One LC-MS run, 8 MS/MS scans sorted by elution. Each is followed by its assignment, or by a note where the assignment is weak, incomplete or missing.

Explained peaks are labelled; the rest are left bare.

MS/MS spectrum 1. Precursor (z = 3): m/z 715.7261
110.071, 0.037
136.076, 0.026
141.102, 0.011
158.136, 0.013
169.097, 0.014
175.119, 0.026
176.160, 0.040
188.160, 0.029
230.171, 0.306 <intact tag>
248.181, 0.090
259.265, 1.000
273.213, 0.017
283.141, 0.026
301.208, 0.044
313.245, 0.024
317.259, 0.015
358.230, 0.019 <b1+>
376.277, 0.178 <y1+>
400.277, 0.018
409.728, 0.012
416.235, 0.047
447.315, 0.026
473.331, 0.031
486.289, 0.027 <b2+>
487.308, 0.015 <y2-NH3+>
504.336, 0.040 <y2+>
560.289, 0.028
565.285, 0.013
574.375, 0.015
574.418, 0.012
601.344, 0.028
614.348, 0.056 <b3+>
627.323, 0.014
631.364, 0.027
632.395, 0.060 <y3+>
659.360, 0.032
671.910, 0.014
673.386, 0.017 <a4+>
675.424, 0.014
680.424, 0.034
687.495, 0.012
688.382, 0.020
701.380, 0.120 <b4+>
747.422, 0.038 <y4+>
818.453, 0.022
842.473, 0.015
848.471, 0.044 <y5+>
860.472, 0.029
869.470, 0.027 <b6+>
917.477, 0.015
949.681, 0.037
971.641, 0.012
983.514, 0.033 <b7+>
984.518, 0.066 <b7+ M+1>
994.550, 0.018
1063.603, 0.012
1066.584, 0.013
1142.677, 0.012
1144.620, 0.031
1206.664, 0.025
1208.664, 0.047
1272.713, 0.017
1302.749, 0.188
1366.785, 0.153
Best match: [TMT6plex]-QQQSPANVTLTDQQK[TMT6plex] with an M+1 precursor, 0.95
Formula: C85[13C]8H156N24[15N]2O31
Theoretical neutral mass: 2143.1639 Da
Cleavages seen: 11 of 14
Stretches of unproven order: P5-A6, V8-L10

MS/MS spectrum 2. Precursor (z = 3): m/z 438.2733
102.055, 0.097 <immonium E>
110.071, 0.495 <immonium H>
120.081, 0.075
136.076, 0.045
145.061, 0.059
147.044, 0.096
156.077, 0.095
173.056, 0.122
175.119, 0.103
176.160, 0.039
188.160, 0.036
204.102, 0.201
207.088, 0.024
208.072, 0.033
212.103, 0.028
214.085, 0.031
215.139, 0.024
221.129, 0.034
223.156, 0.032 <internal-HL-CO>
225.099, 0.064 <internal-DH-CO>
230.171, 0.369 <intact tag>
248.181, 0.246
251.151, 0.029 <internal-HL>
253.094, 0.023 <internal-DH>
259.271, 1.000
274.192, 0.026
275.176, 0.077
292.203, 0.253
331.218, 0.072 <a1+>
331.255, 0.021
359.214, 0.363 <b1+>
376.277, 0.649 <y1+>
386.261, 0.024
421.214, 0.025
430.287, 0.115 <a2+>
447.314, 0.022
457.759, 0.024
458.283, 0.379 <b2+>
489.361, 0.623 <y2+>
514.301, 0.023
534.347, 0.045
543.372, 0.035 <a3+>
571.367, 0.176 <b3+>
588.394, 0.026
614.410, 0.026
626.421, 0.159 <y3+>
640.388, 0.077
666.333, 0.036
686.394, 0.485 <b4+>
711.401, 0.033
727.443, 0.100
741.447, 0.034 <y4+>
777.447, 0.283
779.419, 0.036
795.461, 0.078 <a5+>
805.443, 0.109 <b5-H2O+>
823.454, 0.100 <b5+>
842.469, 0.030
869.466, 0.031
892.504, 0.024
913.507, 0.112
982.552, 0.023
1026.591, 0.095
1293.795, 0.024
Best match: [TMT6plex]-EVLDHLK[TMT6plex] with an M+1 precursor, 0.99
Formula: C54[13C]8H104N12[15N]2O16
Theoretical neutral mass: 1310.7964 Da
Cleavages seen: 6 of 6
Stretches of unproven order: none

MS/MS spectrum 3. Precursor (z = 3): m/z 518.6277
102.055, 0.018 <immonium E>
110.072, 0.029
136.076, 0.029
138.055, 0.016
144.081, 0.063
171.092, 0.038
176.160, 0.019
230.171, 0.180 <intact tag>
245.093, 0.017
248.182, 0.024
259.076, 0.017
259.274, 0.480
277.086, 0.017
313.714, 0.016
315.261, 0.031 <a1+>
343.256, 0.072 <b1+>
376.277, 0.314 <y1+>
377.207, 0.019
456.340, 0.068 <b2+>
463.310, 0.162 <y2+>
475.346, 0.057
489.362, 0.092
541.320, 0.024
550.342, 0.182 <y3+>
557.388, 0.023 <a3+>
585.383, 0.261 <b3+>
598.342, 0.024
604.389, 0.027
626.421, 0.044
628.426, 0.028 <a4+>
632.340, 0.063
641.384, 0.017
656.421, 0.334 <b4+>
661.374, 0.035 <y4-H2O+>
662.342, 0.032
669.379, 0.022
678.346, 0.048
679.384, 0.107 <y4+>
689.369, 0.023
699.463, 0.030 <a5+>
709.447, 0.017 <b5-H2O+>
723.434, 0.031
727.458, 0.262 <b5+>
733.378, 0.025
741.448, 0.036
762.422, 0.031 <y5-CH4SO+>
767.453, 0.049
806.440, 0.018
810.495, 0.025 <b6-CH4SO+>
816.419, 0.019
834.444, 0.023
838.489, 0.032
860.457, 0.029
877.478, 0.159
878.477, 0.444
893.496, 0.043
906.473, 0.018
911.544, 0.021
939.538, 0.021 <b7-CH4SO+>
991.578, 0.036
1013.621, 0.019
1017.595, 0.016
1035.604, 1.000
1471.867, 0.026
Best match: [TMT6plex]-IIEAAM[Oxidation]ESSK[TMT6plex] with an M+1 precursor, 0.99
Formula: C61[13C]8H119N13[15N]2O22S
Theoretical neutral mass: 1551.8584 Da
Cleavages seen: 9 of 9
Stretches of unproven order: none

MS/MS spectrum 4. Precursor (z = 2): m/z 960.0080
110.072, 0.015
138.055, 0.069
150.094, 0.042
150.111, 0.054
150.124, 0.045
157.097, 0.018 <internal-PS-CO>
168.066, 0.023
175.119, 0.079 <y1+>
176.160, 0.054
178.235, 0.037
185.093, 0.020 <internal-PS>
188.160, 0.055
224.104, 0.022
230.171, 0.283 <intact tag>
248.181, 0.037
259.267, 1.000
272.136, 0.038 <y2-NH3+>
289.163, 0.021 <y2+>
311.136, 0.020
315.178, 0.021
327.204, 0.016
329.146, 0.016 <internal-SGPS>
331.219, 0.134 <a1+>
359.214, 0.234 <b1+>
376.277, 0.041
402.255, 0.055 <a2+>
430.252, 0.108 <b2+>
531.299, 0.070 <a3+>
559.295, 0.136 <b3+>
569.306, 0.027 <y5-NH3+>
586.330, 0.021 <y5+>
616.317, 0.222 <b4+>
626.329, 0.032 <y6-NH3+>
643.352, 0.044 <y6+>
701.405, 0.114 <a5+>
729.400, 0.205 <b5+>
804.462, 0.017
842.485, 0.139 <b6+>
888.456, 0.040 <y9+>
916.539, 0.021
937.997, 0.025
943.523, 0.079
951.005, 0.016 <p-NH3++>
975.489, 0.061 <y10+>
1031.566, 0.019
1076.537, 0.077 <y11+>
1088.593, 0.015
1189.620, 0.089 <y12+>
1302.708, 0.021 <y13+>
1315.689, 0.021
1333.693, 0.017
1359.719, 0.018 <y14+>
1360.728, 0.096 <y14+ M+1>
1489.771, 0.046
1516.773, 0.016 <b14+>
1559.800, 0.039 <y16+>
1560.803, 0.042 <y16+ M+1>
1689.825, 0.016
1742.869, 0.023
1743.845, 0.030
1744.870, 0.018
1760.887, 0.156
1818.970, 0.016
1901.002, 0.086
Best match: [TMT6plex]-EAEGLLTSGTSGPSINR with an M+1 precursor, 0.99
Formula: C77[13C]4H137N22[15N]O30
Theoretical neutral mass: 1917.0006 Da
Cleavages seen: 13 of 16
Stretches of unproven order: G9-S11, P13-S14

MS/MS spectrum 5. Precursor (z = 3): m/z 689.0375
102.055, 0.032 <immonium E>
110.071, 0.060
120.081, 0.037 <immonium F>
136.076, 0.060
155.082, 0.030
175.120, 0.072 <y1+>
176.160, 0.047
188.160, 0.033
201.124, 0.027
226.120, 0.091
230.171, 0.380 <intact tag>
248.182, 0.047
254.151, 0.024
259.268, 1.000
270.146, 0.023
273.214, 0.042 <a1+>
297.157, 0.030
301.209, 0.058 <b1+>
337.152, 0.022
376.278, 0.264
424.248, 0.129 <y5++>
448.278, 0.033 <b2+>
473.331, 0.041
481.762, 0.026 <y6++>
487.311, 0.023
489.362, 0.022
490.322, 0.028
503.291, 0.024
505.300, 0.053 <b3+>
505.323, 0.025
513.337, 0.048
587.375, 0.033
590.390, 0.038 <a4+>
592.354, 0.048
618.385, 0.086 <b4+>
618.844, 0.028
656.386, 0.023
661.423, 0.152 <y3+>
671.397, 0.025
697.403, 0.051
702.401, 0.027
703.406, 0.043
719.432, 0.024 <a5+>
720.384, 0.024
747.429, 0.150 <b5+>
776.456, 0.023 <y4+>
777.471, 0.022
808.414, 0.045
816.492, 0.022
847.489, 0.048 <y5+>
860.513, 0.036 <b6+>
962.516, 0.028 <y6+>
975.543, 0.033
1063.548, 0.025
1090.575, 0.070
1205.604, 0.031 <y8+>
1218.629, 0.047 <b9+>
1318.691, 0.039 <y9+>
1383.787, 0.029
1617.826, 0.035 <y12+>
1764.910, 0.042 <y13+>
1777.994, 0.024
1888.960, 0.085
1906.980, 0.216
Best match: [TMT6plex]-AFGLELNEN[Deamidated]ADK[TMT6plex]ER, 0.85; or [TMT6plex]-AFGLELN[Deamidated]ENADK[TMT6plex]ER, 0.15
Formula: C84[13C]8H147N21[15N]2O30
Theoretical neutral mass: 2064.0893 Da
Mass error: +0.6 ppm
Cleavages seen: 11 of 13
Stretches of unproven order: N7-E8, K12-E13

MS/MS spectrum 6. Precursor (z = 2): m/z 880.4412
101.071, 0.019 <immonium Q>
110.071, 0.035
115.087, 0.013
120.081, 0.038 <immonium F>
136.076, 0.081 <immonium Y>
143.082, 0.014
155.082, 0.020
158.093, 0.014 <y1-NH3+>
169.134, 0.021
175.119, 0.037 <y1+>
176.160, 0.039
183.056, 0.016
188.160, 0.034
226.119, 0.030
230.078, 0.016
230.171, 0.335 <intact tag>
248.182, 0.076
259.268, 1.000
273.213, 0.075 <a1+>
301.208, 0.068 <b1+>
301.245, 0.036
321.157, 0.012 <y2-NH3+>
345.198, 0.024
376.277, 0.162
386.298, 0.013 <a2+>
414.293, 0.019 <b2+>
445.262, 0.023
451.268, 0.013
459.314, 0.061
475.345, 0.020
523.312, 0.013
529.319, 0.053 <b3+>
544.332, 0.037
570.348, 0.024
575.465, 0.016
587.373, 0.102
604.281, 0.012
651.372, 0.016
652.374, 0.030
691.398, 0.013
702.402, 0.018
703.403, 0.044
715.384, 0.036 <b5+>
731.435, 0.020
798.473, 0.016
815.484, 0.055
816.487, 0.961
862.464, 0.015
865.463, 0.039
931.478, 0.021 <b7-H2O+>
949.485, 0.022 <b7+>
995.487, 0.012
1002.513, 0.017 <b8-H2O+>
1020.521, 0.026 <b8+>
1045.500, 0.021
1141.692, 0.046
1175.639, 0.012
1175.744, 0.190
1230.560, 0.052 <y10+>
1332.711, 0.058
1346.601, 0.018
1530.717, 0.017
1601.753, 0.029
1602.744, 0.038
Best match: [TMT6plex]-AIN[Deamidated]GEFSAIQC[Carbamidomethyl]YR with an M+1 precursor, 0.30

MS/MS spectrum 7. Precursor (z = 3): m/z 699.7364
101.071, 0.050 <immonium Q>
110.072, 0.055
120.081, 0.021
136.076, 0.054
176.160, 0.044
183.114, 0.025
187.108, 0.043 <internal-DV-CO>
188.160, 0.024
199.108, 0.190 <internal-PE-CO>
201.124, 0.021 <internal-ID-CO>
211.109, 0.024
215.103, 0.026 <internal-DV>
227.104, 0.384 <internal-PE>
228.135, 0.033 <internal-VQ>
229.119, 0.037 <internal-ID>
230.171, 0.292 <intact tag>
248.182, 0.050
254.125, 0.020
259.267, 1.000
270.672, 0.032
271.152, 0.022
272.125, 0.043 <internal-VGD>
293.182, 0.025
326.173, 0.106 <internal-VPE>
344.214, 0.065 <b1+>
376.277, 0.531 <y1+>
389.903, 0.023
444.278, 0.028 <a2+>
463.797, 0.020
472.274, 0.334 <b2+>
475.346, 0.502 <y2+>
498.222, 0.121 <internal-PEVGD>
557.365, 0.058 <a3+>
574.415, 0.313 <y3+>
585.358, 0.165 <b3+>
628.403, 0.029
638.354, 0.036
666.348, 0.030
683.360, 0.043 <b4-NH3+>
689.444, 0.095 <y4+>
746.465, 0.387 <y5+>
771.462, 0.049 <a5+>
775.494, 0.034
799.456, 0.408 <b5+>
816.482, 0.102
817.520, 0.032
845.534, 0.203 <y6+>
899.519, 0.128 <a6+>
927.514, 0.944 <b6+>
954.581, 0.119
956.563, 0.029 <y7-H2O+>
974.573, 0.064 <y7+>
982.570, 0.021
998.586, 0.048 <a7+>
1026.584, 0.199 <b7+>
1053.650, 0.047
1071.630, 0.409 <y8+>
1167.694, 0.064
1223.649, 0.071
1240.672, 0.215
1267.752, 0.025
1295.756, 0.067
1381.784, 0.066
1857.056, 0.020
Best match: [TMT6plex]-NQIDVQVPEVGDVVK[TMT6plex], 0.99
Formula: C87[13C]8H159N21[15N]2O29
Theoretical neutral mass: 2096.1883 Da
Mass error: -0.4 ppm
Cleavages seen: 13 of 14
Peptide ends: one end was not made by the enzyme
Stretches of unproven order: D4-V5

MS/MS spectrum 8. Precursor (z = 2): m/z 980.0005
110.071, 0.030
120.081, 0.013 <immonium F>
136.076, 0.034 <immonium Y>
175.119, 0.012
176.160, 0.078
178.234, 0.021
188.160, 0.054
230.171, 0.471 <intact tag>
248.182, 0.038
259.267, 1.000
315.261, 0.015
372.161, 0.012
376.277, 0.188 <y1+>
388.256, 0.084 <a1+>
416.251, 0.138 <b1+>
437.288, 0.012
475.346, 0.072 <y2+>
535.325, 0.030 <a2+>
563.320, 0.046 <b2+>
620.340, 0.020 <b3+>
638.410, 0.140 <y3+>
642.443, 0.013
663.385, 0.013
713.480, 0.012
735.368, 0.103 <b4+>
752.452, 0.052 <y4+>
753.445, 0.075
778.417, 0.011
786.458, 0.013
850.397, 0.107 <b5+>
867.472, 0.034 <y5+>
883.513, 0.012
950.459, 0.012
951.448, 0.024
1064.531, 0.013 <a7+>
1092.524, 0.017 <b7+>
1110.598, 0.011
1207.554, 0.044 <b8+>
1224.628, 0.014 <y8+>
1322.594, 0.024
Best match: [TMT6plex]-WFGDN[Deamidated]ELN[Deamidated]NYVK[TMT6plex], 0.95
Formula: C85[13C]8H133N17[15N]2O27
Theoretical neutral mass: 1957.9827 Da
Mass error: +1.9 ppm
Cleavages seen: 10 of 11
Stretches of unproven order: E6-L7

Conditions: The biological source of the sample is Bacillus subtilis PY79. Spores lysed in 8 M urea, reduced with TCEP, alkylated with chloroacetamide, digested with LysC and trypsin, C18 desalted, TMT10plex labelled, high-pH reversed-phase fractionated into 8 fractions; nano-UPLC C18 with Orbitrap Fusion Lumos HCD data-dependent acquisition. The sample: strain: PY79; material: mature spores; extract: high pH reversed-phase peptide fraction; fraction: 3. Proteolytic enzyme: trypsin.